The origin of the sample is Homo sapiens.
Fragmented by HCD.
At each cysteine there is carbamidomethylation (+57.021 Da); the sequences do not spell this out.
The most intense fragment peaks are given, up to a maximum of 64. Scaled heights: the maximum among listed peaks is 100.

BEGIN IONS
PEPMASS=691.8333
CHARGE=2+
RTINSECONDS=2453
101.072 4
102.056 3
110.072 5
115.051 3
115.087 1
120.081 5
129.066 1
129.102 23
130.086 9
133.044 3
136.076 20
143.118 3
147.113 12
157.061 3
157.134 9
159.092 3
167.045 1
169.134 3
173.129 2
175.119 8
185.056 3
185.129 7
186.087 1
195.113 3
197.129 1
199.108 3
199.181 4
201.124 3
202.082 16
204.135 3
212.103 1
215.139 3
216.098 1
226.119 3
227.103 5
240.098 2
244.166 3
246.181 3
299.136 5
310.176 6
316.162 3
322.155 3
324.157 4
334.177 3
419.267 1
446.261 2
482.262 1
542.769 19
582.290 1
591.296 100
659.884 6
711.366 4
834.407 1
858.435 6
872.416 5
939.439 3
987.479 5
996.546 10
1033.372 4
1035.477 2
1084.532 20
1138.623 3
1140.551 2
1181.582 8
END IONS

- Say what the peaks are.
  immonium Q = 101.072, immonium E = 102.056, immonium F = 120.081, y1-H2O = 129.102, y1-NH3 = 130.086, immonium Y = 136.076, y1 = 147.113, b2-NH3 = 185.056, PP internal = 195.113, PE-CO internal = 199.108, b2 = 202.082, NP internal = 212.103, PE internal = 227.103, b3 = 299.136, y2 = 310.176, PPE internal = 324.157, y4 = 482.262, y9++ = 542.769, y10-H2O++ = 582.290, y10++ = 591.296, y6 = 711.366, y7 = 858.435, y8 = 987.479, y9 = 1084.532, y10 = 1181.582

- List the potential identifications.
  SNPPEFTQTAYK 99%

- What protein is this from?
  Protocadherin Fat 1 (FAT1, Q14517), residues 458 to 469.